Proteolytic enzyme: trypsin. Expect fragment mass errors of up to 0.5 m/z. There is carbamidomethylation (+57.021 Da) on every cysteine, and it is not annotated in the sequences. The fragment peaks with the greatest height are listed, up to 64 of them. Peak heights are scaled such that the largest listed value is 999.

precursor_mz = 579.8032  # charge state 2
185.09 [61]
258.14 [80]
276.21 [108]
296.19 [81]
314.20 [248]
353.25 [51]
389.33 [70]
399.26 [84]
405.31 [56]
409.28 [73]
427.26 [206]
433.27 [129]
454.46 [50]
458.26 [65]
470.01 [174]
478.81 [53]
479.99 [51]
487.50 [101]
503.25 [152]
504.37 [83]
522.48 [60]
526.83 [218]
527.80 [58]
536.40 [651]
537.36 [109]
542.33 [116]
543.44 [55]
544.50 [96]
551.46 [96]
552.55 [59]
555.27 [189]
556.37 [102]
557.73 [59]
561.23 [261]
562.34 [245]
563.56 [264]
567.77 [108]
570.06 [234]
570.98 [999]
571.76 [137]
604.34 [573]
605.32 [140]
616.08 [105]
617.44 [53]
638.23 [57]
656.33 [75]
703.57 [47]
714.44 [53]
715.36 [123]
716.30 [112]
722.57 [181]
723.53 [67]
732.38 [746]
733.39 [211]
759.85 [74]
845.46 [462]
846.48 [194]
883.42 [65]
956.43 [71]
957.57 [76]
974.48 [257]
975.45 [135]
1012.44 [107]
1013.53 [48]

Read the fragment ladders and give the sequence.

The precursor ion at m/z 579.8032 carries charge 2+, so its neutral mass is 1157.592 Da.

Starting from water plus a proton (19.018), the y series reads from the C-terminus:
y2 276.21: +257.19 = perhaps A + W, or C(+57.02) + P, or E + K/Q, or R + T (order unknown)
y3 389.33: +113.12 = L/I
y4 503.25: +113.92 = N
y5 604.34: +101.09 = T
y6 732.38: +128.04 = K/Q
y7 845.46: +113.08 = L/I
y8 974.48: +129.02 = E
Last y ion to MH+: 184.12 = perhaps A + L/I, or P + S (order unknown)

b series | from N-terminus | start H+ (1.007):
b2 185.09: +184.08 = perhaps A + L/I, or P + S (order unknown)
b3 314.20: +129.11 = E
b4 427.26: +113.06 = L/I
b5 555.27: +128.01 = K/Q
b6 656.33: +101.06 = T
b8 883.42: +227.09 = perhaps A + R, or K/Q + V, or L/I + N (order unknown)
b9 1012.44: +129.02 = E
Gap from the last b ion to MH+ - H2O: 128.15 = K/Q

Combined: {184.08}EL(K/Q)TNLE(K/Q). These steps give only the mass of each gap. I and L are not distinguished.

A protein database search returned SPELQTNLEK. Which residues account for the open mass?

SP accounts for the 184.08 gap (calc. 184.085).
Total: 1157.593 Da calculated, 1157.592 Da from the precursor.

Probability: 99%
Assignments:
  185.09 b_2+
  258.14 y_2-H2O+
  276.21 y_2+
  296.19 b_3-H2O+
  314.20 b_3+
  389.33 y_3+
  399.26 a_4+
  409.28 b_4-H2O+
  427.26 b_4+
  503.25 y_4+
  536.40 y_9++
  555.27 b_5+
  570.98 parent-H2O++
  604.34 y_5+
  605.32 y_5+ isotope
  638.23 b_6-H2O+
  656.33 b_6+
  714.44 y_6-H2O+
  715.36 y_6-NH3+
  732.38 y_6+
  733.39 y_6+ isotope
  845.46 y_7+
  846.48 y_7+ isotope
  883.42 b_8+
  956.43 y_8-H2O+
  957.57 y_8-NH3+
  974.48 y_8+
  975.45 y_8+ isotope
  1012.44 b_9+
  1013.53 b_9+ isotope